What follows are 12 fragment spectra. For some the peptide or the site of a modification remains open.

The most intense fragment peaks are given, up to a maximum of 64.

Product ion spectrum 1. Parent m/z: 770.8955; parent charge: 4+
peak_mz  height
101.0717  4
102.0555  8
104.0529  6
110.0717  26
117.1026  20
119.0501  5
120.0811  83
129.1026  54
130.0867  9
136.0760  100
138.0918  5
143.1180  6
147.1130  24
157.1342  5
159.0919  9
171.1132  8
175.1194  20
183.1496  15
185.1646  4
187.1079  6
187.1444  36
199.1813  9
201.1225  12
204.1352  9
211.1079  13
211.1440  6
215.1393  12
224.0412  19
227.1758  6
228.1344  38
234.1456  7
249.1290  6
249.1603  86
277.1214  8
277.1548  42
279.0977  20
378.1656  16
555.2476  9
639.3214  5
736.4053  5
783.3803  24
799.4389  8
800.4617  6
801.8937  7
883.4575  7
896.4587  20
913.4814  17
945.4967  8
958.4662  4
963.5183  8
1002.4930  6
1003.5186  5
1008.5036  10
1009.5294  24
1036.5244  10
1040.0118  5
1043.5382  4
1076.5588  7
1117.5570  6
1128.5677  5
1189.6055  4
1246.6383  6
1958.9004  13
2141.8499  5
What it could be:
  HISPGFSGILLEDIGSPHC[+71.0371]FEIEDRLK, low, 60%
Identified fragments: 147.1130 is y1 | 1958.9004 is y16 | 1036.5244 is y17 2+ | 639.3214 is b6 | 783.3803 is b8 | 896.4587 is b9 | 1009.5294 is b10 | 129.1026 is y1-H2O | 130.0867 is y1-NH3 | 102.0555 is imm E | 110.0717 is imm H | 120.0811 is imm F

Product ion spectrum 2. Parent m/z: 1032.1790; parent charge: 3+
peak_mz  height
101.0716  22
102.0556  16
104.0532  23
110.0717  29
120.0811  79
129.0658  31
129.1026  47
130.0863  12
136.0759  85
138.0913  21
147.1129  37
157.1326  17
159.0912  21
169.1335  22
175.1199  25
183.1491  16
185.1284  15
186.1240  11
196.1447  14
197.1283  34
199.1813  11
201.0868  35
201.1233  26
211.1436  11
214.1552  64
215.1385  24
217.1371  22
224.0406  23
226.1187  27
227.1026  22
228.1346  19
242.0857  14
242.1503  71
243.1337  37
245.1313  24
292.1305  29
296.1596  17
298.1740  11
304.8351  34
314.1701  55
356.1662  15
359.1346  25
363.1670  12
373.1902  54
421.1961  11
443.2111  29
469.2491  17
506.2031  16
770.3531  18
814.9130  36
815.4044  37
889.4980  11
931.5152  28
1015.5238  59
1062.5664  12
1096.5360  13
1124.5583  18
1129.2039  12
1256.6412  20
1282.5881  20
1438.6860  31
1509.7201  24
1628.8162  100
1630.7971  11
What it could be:
  QIMIYQAFGWDIPQFGHMTLIVNESR, fairly high, 90%
Cleavages seen: 7 of 25; Order not shown by the fragments: Q1-I2, I4-I12, P13-F15, G16-H17, T19-S25
Identified fragments: 175.1199 is y1 | 931.5152 is y8 | 1062.5664 is y9 | 1256.6412 is y11 | 1628.8162 is y14 | 814.9130 is y14 2+ | 242.1503 is b2 | 373.1902 is b3 | 356.1662 is b3-NH3 | 469.2491 is b4-NH3 | 101.0716 is a1 | 214.1552 is a2 | 359.1346 is int GWD | 363.1670 is int YQA | 506.2031 is int FGWD | 102.0556 is imm E | 104.0532 is imm M | 110.0717 is imm H | 120.0811 is imm F | 136.0759 is imm Y | 159.0912 is imm W

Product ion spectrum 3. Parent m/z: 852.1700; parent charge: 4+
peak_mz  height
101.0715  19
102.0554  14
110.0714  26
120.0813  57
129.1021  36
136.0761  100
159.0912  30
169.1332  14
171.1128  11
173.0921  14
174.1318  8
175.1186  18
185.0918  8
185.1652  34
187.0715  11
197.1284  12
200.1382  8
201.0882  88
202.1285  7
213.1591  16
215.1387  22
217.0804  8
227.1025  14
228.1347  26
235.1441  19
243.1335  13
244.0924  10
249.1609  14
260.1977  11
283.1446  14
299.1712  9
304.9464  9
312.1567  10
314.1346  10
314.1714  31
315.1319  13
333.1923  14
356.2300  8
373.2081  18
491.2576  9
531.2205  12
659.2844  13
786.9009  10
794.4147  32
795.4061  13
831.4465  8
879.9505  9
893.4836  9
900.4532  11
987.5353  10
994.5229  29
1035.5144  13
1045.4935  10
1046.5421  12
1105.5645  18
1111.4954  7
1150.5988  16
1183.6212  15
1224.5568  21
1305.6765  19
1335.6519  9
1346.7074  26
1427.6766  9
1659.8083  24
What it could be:
  INSQTNHNSLDLFYVSPEYHSQGIGLSAWK, fairly high, 90%
Cleavages seen: 10 of 29; Order not shown by the fragments: I1-N2, S3-D11, L12-Y14, P17-E18, S21-L26, S27-A28, W29-K30
Identified fragments: 333.1923 is y2 | 491.2576 is y4 | 1046.5421 is y10 | 1183.6212 is y11 | 1346.7074 is y12 | 786.9009 is y14 2+ | 1659.8083 is y15 | 879.9505 is y16 2+ | 228.1347 is b2 | 1224.5568 is b11 | 129.1021 is y1-H2O | 200.1382 is a2 | 299.1712 is int QGI | 314.1346 is int SPE | 101.0715 is imm Q | 102.0554 is imm E | 110.0714 is imm H | 120.0813 is imm F | 136.0761 is imm Y | 159.0912 is imm W

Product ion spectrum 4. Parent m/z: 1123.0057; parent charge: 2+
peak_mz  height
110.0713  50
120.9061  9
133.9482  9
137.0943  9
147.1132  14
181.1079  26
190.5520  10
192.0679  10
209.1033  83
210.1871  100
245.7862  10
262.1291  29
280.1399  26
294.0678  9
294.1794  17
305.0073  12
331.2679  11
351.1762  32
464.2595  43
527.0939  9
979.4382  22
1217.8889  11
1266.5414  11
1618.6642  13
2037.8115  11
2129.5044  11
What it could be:
  HAAALYGGTYSC[+71.0371]PASWDEFK, fairly high, 90%
Identified fragments: 147.1132 is y1 | 294.1794 is y2 | 979.4382 is y8 | 1618.6642 is y14 | 209.1033 is b2 | 280.1399 is b3 | 351.1762 is b4 | 464.2595 is b5 | 1266.5414 is b12 | 262.1291 is b3-H2O | 181.1079 is a2 | 110.0713 is imm H

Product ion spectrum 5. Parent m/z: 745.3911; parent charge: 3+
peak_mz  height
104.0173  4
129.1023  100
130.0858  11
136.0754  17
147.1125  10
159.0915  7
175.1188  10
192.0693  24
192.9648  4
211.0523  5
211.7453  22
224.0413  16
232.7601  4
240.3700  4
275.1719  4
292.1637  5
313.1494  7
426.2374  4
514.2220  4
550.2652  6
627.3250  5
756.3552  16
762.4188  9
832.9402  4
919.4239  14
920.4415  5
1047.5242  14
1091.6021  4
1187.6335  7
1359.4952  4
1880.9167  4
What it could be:
  RDQNIEYKPSQIIVC[+71.0371]TGAK, fairly high, 90%
Identified fragments: 147.1125 is y1 | 275.1719 is y3 | 550.2652 is y5 | 762.4188 is y7 | 1187.6335 is y11 | 627.3250 is b5 | 756.3552 is b6 | 919.4239 is b7 | 1047.5242 is b8 | 129.1023 is y1-H2O | 130.0858 is y1-NH3 | 313.1494 is int PSQ | 426.2374 is int PSQI | 136.0754 is imm Y

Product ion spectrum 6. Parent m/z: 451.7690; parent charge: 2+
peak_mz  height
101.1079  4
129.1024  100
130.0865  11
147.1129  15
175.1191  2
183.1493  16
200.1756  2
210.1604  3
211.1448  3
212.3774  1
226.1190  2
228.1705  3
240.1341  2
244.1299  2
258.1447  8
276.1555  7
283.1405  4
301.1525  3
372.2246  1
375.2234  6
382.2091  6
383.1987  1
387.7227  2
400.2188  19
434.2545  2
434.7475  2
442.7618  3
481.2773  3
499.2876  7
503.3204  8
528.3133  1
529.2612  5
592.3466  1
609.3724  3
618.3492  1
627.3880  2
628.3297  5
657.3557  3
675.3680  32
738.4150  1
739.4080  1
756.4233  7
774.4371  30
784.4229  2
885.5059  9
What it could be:
  KVGDKVEK, high, 99%
Cleavages seen: 7 of 7; Order not shown by the fragments: none
Identified fragments: 147.1129 is y1 | 276.1555 is y2 | 375.2234 is y3 | 503.3204 is y4 | 618.3492 is y5 | 675.3680 is y6 | 774.4371 is y7 | 387.7227 is y7 2+ | 228.1705 is b2 | 400.2188 is b4 | 528.3133 is b5 | 627.3880 is b6 | 756.4233 is b7 | 129.1024 is y1-H2O | 130.0865 is y1-NH3 | 258.1447 is y2-H2O | 657.3557 is y6-H2O | 210.1604 is b2-H2O | 211.1448 is b2-NH3 | 382.2091 is b4-H2O | 383.1987 is b4-NH3 | 609.3724 is b6-H2O | 738.4150 is b7-H2O | 739.4080 is b7-NH3 | 101.1079 is a1 | 200.1756 is a2 | 372.2246 is a4 | 442.7618 is prec-H2O 2+ | 244.1299 is int DK | 301.1525 is int GDK

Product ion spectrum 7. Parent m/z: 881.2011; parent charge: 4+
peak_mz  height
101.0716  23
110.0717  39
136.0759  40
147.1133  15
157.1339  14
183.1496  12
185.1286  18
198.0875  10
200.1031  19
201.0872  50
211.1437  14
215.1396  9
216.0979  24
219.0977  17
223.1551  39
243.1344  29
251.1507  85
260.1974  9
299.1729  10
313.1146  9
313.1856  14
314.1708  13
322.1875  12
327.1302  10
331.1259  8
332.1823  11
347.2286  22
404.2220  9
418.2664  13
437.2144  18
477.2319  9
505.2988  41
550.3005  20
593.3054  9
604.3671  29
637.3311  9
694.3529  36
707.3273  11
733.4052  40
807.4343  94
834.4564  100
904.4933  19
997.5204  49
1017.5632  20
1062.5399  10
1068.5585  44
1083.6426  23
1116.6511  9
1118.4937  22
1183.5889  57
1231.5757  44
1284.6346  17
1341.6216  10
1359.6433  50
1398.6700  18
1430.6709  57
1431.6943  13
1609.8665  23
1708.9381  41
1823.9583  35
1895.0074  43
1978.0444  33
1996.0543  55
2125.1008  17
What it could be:
  HLADISGLPLVGADHLVDATQNTDAYTEVSASLK, high, 99%
Cleavages seen: 27 of 33; Order not shown by the fragments: H1-L2, L10-V11, G12-L16
Identified fragments: 147.1133 is y1 | 260.1974 is y2 | 347.2286 is y3 | 418.2664 is y4 | 505.2988 is y5 | 604.3671 is y6 | 733.4052 is y7 | 834.4564 is y8 | 997.5204 is y9 | 1068.5585 is y10 | 1183.5889 is y11 | 1284.6346 is y12 | 1398.6700 is y13 | 251.1507 is b2 | 322.1875 is b3 | 437.2144 is b4 | 550.3005 is b5 | 637.3311 is b6 | 694.3529 is b7 | 807.4343 is b8 | 404.2220 is b8 2+ | 904.4933 is b9 | 1116.6511 is b11 | 1609.8665 is b16 | 1708.9381 is b17 | 1823.9583 is b18 | 1895.0074 is b19 | 1996.0543 is b20 | 1978.0444 is b20-H2O | 223.1551 is a2 | 157.1339 is int LA-CO | 183.1496 is int LP-CO | 185.1286 is int LA | 198.0875 is int NT-H2O | 211.1437 is int LP | 216.0979 is int NT | 313.1146 is int NTD-H2O | 331.1259 is int NTD | 101.0716 is imm Q | 110.0717 is imm H | 136.0759 is imm Y

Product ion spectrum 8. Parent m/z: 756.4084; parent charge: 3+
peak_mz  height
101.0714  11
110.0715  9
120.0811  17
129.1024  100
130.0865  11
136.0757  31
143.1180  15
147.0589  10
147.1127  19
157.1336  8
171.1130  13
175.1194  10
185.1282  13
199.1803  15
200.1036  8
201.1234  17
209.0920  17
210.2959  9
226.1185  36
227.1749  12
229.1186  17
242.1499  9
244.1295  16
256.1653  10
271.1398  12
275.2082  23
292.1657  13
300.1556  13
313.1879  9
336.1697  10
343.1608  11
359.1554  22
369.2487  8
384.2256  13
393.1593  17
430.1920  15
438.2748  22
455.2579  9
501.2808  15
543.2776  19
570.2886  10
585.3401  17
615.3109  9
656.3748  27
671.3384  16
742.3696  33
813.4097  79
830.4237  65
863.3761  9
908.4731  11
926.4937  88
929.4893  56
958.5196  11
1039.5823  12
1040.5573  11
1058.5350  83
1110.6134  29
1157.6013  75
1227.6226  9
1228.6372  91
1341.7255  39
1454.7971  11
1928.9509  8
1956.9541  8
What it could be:
  DKDAIQAALLAVEVC[+71.0371]AFYKK, fairly high, 90%
Identified fragments: 147.1127 is y1 | 275.2082 is y2 | 438.2748 is y3 | 585.3401 is y4 | 656.3748 is y5 | 830.4237 is y6 | 929.4893 is y7 | 1058.5350 is y8 | 1157.6013 is y9 | 1228.6372 is y10 | 1341.7255 is y11 | 1454.7971 is y12 | 244.1295 is b2 | 359.1554 is b3 | 430.1920 is b4 | 543.2776 is b5 | 671.3384 is b6 | 336.1697 is b6 2+ | 742.3696 is b7 | 813.4097 is b8 | 926.4937 is b9 | 1039.5823 is b10 | 1110.6134 is b11 | 129.1024 is y1-H2O | 130.0865 is y1-NH3 | 226.1185 is b2-H2O | 908.4731 is b9-H2O | 143.1180 is int AV-CO | 157.1336 is int AI-CO | 171.1130 is int AV | 185.1282 is int AI | 199.1803 is int LL-CO | 200.1036 is int QA | 201.1234 is int VE-CO | 227.1749 is int LL | 229.1186 is int VE | 242.1499 is int IQ | 256.1653 is int AAL | 271.1398 is int QAA | 292.1657 is int YK | 300.1556 is int DAI | 313.1879 is int AIQ | 369.2487 is int AALL | 384.2256 is int AIQA | 393.1593 is int C[+71.0371]AF | 101.0714 is imm Q | 120.0811 is imm F | 136.0757 is imm Y

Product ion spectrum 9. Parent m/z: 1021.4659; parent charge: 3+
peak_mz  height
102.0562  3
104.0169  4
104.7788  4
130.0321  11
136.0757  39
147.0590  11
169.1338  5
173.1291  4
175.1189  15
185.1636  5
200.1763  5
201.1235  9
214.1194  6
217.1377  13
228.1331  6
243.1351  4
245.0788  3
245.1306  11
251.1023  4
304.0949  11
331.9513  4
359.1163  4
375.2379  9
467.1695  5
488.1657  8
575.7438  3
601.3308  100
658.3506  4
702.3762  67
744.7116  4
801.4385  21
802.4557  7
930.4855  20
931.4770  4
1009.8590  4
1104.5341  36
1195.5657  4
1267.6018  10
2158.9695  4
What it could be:
  IMSLEESLEYLNEDEYC[+71.0371]EVTPESIR, fairly high, 90%
Identified fragments: 175.1189 is y1 | 375.2379 is y3 | 601.3308 is y5 | 702.3762 is y6 | 801.4385 is y7 | 930.4855 is y8 | 1104.5341 is y9 | 1267.6018 is y10 | 245.1306 is b2 | 1195.5657 is b10 | 217.1377 is a2 | 173.1291 is int SL-CO | 201.1235 is int SL | 228.1331 is int LN | 243.1351 is int LE | 245.0788 is int ED | 304.0949 is int C[+71.0371]E | 359.1163 is int NED | 488.1657 is int NEDE | 102.0562 is imm E | 136.0757 is imm Y

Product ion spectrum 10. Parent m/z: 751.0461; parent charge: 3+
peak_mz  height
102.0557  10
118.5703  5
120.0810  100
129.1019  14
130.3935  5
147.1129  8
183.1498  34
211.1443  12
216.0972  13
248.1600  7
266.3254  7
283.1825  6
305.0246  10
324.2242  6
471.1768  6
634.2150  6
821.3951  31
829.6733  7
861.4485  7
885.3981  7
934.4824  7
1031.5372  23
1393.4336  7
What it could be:
  GTGVDVC[+71.0371]TVIGFPLGANTTETK, fairly high, 90%
Identified fragments: 147.1129 is y1 | 248.1600 is y2 | 821.3951 is y8 | 934.4824 is y9 | 1031.5372 is y10 | 216.0972 is b3 | 129.1019 is y1-H2O | 183.1498 is int PL-CO | 211.1443 is int PL | 102.0557 is imm E | 120.0810 is imm F

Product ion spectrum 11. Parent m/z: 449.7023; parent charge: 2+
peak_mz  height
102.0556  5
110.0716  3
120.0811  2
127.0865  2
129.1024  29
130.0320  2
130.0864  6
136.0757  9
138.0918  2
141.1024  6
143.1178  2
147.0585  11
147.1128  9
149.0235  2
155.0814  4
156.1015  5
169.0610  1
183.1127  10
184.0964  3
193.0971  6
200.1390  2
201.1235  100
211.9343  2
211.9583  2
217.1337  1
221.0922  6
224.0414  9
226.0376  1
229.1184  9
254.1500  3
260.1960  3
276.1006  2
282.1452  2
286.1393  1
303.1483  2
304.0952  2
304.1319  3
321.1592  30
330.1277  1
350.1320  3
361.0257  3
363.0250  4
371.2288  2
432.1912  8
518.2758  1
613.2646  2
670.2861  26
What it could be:
  DLGYEC[+71.0371]K, fairly high, 90%
Identified fragments: 147.1128 is y1 | 321.1592 is y2 | 613.2646 is y4 | 670.2861 is y5 | 229.1184 is b2 | 286.1393 is b3 | 129.1024 is y1-H2O | 130.0864 is y1-NH3 | 303.1483 is y2-H2O | 304.1319 is y2-NH3 | 432.1912 is y3-H2O | 201.1235 is a2 | 193.0971 is int GY-CO | 221.0922 is int GY | 276.1006 is int EC[+71.0371]-CO | 304.0952 is int EC[+71.0371] | 350.1320 is int GYE | 102.0556 is imm E | 136.0757 is imm Y

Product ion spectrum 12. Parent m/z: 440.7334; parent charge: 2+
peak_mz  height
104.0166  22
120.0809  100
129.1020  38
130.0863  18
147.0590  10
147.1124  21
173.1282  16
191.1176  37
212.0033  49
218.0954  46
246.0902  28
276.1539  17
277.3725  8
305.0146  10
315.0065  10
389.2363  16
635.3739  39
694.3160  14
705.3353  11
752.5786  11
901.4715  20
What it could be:
  AC[+71.0371]FVLEK, fairly high, 90%
Identified fragments: 147.1124 is y1 | 276.1539 is y2 | 389.2363 is y3 | 635.3739 is y5 | 246.0902 is b2 | 129.1020 is y1-H2O | 130.0863 is y1-NH3 | 218.0954 is a2 | 120.0809 is imm F

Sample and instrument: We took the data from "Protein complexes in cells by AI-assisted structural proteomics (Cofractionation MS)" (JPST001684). Organism(s): Bacillus subtilis subsp. subtilis str. 168. B. subtilis 168 cells crosslinked in cell with DSSO or untreated, lysed, native size-exclusion co-fractionation, trypsin digestion, C18 cleanup; label-free LC-MS/MS on Q Exactive HF with Ultimate 3000, 90 min gradient; MaxQuant peak lists. The protein sample was treated with trypsin for digestion.